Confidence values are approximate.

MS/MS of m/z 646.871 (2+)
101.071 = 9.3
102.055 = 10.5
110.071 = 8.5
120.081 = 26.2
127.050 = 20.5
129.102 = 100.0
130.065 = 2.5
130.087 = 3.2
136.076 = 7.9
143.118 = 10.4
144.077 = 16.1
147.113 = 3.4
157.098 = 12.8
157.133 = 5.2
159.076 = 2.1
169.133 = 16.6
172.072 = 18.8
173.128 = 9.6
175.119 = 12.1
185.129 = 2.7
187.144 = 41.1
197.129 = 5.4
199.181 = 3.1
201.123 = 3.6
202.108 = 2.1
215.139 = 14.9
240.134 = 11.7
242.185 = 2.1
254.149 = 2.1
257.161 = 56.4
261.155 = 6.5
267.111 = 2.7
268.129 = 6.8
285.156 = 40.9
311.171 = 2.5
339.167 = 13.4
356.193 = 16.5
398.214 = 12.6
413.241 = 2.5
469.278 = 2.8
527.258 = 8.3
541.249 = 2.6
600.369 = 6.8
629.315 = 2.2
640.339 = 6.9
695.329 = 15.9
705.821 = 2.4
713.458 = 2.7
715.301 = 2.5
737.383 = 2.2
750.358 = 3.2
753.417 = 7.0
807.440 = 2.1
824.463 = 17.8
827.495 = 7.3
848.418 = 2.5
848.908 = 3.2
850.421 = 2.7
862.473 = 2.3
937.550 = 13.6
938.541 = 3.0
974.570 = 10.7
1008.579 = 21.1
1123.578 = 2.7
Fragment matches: {"y1": 147.113, "y2": 261.155, "y3": 398.214, "y4": 527.258, "y5": 640.339, "y6": 753.417, "y7": 824.463, "y8": 937.550, "y9": 1008.579, "b1": 172.072, "b2": 285.156, "b3": 356.193, "b4": 469.278, "y1-H2O": 129.102, "y1-NH3": 130.087, "y7-NH3": 807.440, "b2-NH3": 268.129, "b3-NH3": 339.167, "a1": 144.077, "a2": 257.161, "int. LA-CO": 157.133, "int. LA": 185.129, "int. EH": 267.111, "imm. E": 102.055, "imm. H": 110.071}
Top candidate: [+57.0215]-NLAIALIEHNK
Reliability: moderate, 75%
Observed mass: 1291.727 Da

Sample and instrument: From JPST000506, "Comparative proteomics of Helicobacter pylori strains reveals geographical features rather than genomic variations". Sample details: organism: Helicobacter pylori. Proteins were cut into peptides with trypsin.